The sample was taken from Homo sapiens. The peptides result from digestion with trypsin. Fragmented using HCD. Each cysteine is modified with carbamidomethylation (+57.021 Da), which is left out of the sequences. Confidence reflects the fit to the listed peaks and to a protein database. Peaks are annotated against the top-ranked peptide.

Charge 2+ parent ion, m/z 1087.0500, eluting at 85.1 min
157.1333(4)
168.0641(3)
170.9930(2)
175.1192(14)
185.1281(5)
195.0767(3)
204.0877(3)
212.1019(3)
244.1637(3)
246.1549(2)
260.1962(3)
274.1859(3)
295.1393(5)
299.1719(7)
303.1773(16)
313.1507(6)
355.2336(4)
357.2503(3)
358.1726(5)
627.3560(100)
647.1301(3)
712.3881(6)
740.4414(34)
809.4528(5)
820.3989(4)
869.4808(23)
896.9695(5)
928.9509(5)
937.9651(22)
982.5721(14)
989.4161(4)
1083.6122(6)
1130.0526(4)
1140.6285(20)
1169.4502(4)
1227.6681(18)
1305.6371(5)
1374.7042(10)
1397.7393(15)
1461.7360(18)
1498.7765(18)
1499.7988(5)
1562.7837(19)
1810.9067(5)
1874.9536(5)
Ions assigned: 175.12 y1, 246.15 y2, 303.18 y3, 627.36 y6, 740.44 y7, 869.48 y8, 982.57 y9, 1083.61 y10, 1140.63 y11, 1227.67 y12, 1374.70 y13, 1461.74 y14, 1562.78 y15, 937.97 y18++, 185.13 b2, 299.17 b3, 1397.74 y14-CH4SO, 1498.78 y15-CH4SO, 928.95 y18-H2O++, 157.13 a2, 212.10 internal NP, 295.14 internal PSQ-H2O, 313.15 internal PSQ
Call: ALNPSQTSM[Oxidation]SGTLELPNIGAR
Confidence: 0.99
Modified residues: oxidation on M9
Calculated monoisotopic mass: 2172.0845 Da
Precursor mass error: +0.4 ppm
Explained intensity: 82%
Backbone bonds with an ion: 15 of 20
Taxon: Homo sapiens
Measured neutral mass: 2172.085 Da